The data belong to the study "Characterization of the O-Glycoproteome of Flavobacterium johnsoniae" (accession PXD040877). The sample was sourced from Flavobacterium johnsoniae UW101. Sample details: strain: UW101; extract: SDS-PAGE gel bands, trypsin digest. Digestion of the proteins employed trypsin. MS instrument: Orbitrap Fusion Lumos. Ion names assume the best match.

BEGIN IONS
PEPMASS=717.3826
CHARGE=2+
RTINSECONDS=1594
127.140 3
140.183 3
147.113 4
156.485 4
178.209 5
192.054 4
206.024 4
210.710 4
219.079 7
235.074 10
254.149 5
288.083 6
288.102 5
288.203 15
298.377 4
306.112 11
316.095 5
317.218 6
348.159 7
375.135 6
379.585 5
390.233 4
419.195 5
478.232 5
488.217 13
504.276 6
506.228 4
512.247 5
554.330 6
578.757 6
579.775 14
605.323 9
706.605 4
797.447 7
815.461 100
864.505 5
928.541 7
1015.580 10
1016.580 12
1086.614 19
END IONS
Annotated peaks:
- y1 +K, 147.113
- y3 +KD, 390.233
- y4 +N, 504.276
- y5 +T, 605.323
- y7 +PL, 815.461
- y8 +I, 928.541
- y9 +S, 1015.580
- y10 +A, 1086.614
- b3 +ISM(+15.99), 348.159
- b4 +A, 419.195
- b5 +S, 506.228
- y7-H2O, 797.447
- b5-H2O, 488.217
- a5, 478.232
- int(M(+15.99)A), 219.079
- int(SM(+15.99)), 235.074
- int(SM(+15.99)A-H2O), 288.102
- int(SM(+15.99)A), 306.112
- int(PLTNK), 554.330
- y9+i, 1016.580
Proposed sequence: ISM(+15.99)ASIPLTNKDK
Match confidence: confident, 99%
Theoretical neutral mass: 1432.7596 Da
Mass error: -6.2 ppm
Explained intensity: 69%
Backbone bonds with an ion: 8 of 12
Species: Flavobacterium johnsoniae